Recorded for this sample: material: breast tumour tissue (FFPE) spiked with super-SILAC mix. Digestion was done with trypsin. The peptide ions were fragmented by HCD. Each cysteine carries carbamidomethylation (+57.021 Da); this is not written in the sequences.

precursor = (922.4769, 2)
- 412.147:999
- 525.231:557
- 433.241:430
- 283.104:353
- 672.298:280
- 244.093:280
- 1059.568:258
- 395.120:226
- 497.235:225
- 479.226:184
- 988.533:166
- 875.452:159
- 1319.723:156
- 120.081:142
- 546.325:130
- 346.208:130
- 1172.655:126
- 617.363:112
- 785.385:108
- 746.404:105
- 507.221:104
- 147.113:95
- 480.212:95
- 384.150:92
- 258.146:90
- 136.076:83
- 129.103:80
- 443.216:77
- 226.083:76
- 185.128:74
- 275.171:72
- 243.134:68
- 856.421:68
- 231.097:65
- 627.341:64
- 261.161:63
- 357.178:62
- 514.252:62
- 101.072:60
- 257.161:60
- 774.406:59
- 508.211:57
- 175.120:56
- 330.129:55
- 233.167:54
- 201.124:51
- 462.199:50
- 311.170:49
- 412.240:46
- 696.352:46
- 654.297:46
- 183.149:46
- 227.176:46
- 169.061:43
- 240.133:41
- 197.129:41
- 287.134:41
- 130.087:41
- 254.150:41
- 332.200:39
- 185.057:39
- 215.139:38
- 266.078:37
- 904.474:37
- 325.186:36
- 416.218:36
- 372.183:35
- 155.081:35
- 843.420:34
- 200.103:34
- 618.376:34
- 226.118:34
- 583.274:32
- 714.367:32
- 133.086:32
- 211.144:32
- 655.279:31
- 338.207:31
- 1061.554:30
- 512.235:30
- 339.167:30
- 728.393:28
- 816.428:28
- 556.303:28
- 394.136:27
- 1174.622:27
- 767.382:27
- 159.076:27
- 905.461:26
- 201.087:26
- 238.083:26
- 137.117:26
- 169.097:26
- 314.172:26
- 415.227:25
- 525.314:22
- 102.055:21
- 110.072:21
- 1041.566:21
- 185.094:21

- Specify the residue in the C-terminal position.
  Lysine, K.

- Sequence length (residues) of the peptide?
  17 amino acid residues.

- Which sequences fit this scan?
  [Gln->pyro-Glu]-QGNEIFLALEEAISAQK
Match probability: 0.99
Other contenders: none in contention

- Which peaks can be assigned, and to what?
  {"412.147": "b4+", "525.231": "b5+", "433.241": "y4+", "283.104": "b3+", "672.298": "b6+", "244.093": "internal NE", "1059.568": "y10+", "395.120": "b4-NH3+", "497.235": "a5+", "988.533": "y9+", "875.452": "y8+", "1319.723": "y12+", "120.081": "imm F", "546.325": "y5+", "346.208": "y3+", "1172.655": "y11+", "617.363": "y6+", "785.385": "b7+", "746.404": "y7+", "507.221": "b5-H2O+", "147.113": "y1+", "384.150": "a4+", "258.146": "y2-NH3+", "129.103": "y1-H2O+", "443.216": "internal ALEE", "226.083": "internal NE-H2O", "185.128": "internal LA", "275.171": "y2+", "243.134": "internal EI", "856.421": "b8+", "261.161": "internal IF", "357.178": "internal NEI", "101.072": "imm Q", "257.161": "y2-H2O+", "330.129": "internal EEA", "233.167": "internal IF-CO", "201.124": "internal IS", "169.061": "b2+", "287.134": "internal SAQ", "130.087": "y1-NH3+", "332.200": "internal FLA", "215.139": "internal EI-CO", "266.078": "b3-NH3+", "416.218": "y4-NH3+", "200.103": "internal AQ", "655.279": "b6-NH3+", "339.167": "internal NEI-H2O", "728.393": "y7-H2O+", "394.136": "b4-H2O+", "159.076": "internal SA", "201.087": "internal EA", "314.172": "internal ALE", "415.227": "y4-H2O+", "102.055": "imm E", "1041.566": "y10-H2O+"}

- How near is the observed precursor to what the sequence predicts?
  The calculated m/z comes out at 922.4754, for an error of +1.6 ppm.